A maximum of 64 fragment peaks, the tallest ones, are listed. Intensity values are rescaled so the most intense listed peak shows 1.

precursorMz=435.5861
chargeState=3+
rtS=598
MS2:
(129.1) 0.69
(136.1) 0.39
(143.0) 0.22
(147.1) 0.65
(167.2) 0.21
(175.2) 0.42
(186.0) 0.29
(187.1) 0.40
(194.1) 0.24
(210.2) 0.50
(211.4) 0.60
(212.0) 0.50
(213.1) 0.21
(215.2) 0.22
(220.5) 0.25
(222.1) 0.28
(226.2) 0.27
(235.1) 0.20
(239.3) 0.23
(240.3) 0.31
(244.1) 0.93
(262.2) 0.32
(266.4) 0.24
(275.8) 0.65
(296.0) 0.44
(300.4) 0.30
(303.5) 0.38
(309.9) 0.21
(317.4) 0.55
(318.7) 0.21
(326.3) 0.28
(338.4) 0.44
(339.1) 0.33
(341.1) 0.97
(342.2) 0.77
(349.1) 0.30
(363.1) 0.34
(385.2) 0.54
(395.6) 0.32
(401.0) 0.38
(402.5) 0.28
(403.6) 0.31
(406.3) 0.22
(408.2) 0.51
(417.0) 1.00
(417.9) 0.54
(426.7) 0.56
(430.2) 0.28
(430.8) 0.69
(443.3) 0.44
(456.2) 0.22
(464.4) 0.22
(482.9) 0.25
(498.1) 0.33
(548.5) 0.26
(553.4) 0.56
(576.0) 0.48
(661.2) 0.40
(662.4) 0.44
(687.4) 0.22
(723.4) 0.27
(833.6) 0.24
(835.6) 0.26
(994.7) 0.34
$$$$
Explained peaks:
y1 +K	147.1
y2 +P	244.1
y4 +AK	443.3
y4(2+)	222.1
y8(2+)	385.2
b4(2+)	240.3
b6(2+) +GP	317.4
y1-H2O	129.1
y10-H2O(2+)	482.9
b2 or y2-H2O	226.2
Likeliest peptide: QPPRGPSAAAKPK (likely)

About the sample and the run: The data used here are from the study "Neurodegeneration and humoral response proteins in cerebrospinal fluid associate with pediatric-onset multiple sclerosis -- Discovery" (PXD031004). Sample: Homo sapiens. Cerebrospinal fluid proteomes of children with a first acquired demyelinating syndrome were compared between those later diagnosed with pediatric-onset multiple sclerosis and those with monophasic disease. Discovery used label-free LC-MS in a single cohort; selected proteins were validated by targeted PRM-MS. Conditions of this sample: material: cerebrospinal fluid; time: first demyelinating attack. Proteins were digested with trypsin. MS/MS acquired on Orbitrap Fusion. MS2 resolution: low (0.5 m/z tolerance).